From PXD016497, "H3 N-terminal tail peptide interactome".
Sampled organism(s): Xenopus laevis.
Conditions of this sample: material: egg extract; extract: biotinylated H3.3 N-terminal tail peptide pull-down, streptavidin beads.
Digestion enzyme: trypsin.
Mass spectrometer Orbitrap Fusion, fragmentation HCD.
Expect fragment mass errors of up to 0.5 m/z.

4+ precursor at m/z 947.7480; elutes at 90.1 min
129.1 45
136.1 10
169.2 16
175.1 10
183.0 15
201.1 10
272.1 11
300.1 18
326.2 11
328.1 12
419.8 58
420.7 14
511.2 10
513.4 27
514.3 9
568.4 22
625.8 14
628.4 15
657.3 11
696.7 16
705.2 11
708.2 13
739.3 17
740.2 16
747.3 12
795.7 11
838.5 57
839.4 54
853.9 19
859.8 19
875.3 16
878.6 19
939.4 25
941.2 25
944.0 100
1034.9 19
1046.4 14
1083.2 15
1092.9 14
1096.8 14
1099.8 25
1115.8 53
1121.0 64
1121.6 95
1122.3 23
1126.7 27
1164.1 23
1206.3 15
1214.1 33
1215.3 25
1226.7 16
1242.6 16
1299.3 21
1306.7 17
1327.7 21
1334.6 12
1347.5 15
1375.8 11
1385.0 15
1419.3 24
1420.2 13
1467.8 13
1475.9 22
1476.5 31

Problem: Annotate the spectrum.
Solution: 175.1 = y1 +R, 513.4 = y4 +IKP, 628.4 = y5 +D, 838.5 = y7 +PI, 419.8 = y7++, 1099.8 = y19++, 1121.0 = y29+++, 300.1 = b3 +[+42.0106]-SGL, 511.2 = b9++, 568.4 = b10++ +N, 1347.5 = b23++, 1419.3 = b25++ +SG, 1475.9 = b26++ +L, 1092.9 = b29+++ +PID, 272.1 = y2 or a3, 739.3 = b13++ or b19-H2O+++, 514.3 = y4 isotope

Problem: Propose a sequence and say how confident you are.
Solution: [+42.0106]-SGLKPETEHNNNNIEEEVRTLFVSGLPIDIKPR
Confidence: firm

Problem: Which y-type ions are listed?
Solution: y1, y4, y5, y7, y19 and y29.

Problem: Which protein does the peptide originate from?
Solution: MGC84222 protein (rbpms2.L, Q66IX3), residues 2 to 34.

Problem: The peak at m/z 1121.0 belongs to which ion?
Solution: For m/z 1121.0, the assignment is y29+++: the last 29 residues (PETEHNNNNIEEEVRTLFVSGLPIDIKPR), charge 3+.

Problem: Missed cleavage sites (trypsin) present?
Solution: 1 missed: after R19.